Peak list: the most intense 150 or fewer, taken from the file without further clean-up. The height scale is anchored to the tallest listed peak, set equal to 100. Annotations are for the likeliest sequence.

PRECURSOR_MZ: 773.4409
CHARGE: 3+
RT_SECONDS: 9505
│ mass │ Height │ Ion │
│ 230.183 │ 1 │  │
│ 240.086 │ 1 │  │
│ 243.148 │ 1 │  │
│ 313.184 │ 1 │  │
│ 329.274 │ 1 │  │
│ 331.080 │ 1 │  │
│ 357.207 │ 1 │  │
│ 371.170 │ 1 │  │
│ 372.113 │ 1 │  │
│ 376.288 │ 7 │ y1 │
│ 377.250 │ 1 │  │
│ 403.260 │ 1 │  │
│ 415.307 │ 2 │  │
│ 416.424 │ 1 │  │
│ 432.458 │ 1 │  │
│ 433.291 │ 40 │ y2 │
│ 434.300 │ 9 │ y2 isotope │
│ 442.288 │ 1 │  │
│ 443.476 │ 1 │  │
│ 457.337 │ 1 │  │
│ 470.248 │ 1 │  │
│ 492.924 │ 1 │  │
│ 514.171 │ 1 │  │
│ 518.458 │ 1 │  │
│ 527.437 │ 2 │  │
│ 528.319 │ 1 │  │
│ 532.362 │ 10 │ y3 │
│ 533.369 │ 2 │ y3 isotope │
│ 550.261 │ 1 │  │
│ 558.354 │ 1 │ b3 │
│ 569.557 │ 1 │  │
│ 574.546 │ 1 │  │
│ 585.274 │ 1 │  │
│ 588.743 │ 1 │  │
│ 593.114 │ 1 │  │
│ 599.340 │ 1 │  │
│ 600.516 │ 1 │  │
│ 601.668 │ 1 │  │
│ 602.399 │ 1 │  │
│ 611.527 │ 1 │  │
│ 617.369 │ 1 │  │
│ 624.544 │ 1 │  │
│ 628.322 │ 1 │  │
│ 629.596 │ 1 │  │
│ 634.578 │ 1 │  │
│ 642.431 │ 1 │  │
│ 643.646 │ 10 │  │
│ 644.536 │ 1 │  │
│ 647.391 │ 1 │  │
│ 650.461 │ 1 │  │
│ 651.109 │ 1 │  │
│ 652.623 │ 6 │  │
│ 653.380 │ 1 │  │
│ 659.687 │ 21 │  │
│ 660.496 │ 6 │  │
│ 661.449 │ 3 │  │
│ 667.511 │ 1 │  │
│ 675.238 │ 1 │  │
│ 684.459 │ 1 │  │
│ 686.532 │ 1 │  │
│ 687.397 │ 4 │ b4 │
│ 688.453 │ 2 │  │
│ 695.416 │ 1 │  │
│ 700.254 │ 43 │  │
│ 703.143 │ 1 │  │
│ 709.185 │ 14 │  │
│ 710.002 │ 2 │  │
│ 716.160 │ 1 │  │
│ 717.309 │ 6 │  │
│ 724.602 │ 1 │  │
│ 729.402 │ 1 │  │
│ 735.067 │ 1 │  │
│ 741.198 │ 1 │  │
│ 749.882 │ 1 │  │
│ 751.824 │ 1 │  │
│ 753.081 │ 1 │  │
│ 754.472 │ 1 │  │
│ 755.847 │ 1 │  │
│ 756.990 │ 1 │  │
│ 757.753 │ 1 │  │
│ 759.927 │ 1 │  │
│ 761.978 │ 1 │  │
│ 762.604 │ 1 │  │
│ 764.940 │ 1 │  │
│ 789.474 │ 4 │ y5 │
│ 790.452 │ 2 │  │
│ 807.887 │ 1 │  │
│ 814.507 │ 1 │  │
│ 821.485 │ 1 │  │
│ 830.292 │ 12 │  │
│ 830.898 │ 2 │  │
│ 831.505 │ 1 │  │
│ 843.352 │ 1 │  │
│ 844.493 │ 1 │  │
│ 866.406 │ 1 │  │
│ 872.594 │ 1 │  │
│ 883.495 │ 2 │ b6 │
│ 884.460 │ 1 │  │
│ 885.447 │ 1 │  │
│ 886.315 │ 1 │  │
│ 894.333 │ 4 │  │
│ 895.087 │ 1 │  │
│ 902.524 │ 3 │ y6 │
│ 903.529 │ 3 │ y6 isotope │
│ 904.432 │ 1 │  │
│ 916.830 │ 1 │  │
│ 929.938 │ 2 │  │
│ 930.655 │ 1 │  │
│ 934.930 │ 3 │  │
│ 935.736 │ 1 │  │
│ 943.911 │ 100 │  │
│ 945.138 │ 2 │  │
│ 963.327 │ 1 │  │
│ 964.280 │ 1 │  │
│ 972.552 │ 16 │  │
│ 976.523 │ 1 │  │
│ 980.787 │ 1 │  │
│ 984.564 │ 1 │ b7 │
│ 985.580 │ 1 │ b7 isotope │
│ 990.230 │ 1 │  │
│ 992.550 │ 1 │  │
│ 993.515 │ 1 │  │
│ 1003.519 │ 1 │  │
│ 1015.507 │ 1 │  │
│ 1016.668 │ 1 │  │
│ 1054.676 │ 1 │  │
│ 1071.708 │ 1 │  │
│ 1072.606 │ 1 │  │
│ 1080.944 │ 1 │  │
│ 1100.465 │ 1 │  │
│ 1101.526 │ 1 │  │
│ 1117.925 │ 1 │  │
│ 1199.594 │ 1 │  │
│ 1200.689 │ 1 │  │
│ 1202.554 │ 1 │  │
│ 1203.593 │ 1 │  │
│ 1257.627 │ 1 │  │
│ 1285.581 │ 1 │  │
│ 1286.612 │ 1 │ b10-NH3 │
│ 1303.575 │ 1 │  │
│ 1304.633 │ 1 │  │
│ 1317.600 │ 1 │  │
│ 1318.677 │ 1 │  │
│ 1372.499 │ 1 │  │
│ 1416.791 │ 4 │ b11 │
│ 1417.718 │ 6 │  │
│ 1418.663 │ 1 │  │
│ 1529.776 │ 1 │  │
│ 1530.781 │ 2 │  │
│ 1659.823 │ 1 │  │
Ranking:
#1 [TMT6plex]-VQTEPVTSMTIIEQVGK[TMT6plex] (confidence 99%)
Modifications: a TMT 6/10/11-plex tag on the N-terminus and a TMT 6/10/11-plex tag on K17 | Calculated monoisotopic mass: 2317.2969 Da | Mass error: +1.7 ppm | Matched intensity: 22% | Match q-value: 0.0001 | From protein: Zinc finger protein 131 (ZNF131, P52739) | Protein positions: 461-477 | Organism: Homo sapiens | Residues the ladder does not order: V1-T3, P5-V6, S8-I11, E13-Q14

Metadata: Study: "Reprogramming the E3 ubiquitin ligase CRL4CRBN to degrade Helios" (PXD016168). The specimen is from Homo sapiens. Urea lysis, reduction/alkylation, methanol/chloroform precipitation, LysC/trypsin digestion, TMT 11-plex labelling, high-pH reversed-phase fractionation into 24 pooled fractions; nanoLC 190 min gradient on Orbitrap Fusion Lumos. Digestion enzyme: trypsin. The instrument was Orbitrap Fusion Lumos, and the fragmentation method was CID.